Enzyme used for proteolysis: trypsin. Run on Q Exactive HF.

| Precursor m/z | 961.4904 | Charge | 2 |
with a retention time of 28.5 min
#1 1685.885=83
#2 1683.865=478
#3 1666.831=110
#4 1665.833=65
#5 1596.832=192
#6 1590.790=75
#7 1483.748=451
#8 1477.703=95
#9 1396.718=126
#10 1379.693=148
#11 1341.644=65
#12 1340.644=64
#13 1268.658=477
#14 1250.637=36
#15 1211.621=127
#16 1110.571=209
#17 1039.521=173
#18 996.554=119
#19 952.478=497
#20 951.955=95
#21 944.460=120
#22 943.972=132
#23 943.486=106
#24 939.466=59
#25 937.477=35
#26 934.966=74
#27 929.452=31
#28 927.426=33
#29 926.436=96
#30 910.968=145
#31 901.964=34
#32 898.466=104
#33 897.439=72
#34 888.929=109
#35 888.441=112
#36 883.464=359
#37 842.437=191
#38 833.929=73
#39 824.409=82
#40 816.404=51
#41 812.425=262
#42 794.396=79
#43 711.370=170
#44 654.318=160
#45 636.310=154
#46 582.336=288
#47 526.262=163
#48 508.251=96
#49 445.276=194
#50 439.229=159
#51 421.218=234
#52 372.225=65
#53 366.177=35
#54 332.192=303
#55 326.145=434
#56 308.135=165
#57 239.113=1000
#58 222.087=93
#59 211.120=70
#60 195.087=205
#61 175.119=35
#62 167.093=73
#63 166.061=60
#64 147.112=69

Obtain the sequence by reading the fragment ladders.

Since the precursor at m/z 961.4904 has charge 2+, its neutral mass is 1920.966 Da.

y series, read from the C-terminus, starting from water plus a proton (19.018):
y1 147.112: +128.094 = K
y3 332.192: +185.080 = a gap (could be A + N, or G + Q, in either order)
y4 445.276: +113.084 = L/I
y5 582.336: +137.060 = H
y6 711.370: +129.034 = E
y7 812.425: +101.055 = T
y8 883.464: +71.039 = A
y9 996.554: +113.090 = L/I
y(n) 1268.658: +272.104 = unidentified residues
y(n) 1396.718: +128.060 = Q
y(n) 1483.748: +87.030 = S
y(n) 1596.832: +113.084 = L/I
y(n) 1683.865: +87.033 = S
From the last y ion to the intact peptide (MH+): 238.11 = a gap (could be H + T, in either order)

b series, read from the N-terminus, starting from a proton (1.007):
b2 239.113: +238.106 = a gap (could be H + T, in either order)
b3 326.145: +87.032 = S
b4 439.229: +113.084 = L/I
b5 526.262: +87.033 = S
b6 654.318: +128.056 = Q
b(n) 926.436: +272.118 = unidentified residues
b(n) 1039.521: +113.085 = L/I
b(n) 1340.644: +301.123 = a gap (could be D + W, in either order)
b(n) 1477.703: +137.059 = H
b(n) 1590.790: +113.087 = L/I
Step from the last b ion to MH+ less water: 313.17 = unidentified residues

Partial sequence: <238.106>SLSQ<272.118>LATEHL<185.080>K. Any L could be I.

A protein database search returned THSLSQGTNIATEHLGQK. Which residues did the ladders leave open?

TH accounts for the 238.106 gap (calc. 238.107).
GTN accounts for the 272.118 gap (calc. 272.112).
GQ accounts for the 185.080 gap (calc. 185.080).
Its calculated mass is 1920.965 Da, and the precursor gives 1920.966.

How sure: 0.99
Labelled peaks: 147.11 is y1 | 332.19 is y3 | 445.28 is y4 | 582.34 is y5 | 711.37 is y6 | 812.43 is y7 | 883.46 is y8 | 996.55 is y9 | 1268.66 is y12 | 1396.72 is y13 | 1483.75 is y14 | 1596.83 is y15 | 1683.87 is y16 | 842.44 is y16^2+ | 910.97 is y17^2+ | 239.11 is b2 | 326.15 is b3 | 439.23 is b4 | 526.26 is b5 | 654.32 is b6 | 926.44 is b9 | 1039.52 is b10 | 1340.64 is b13 | 1477.70 is b14 | 1590.79 is b15 | 824.41 is b16^2+ | 888.44 is b17^2+ | 1250.64 is y12-18 | 1379.69 is y13-17 | 1666.83 is y16-17 | 833.93 is y16-17^2+ | 901.96 is y17-18^2+ | 308.14 is b3-18 | 421.22 is b4-18 | 508.25 is b5-18 | 636.31 is b6-18 | 211.12 is a2 | 952.48 is precursor-18^2+ | 1341.64 is b13 13C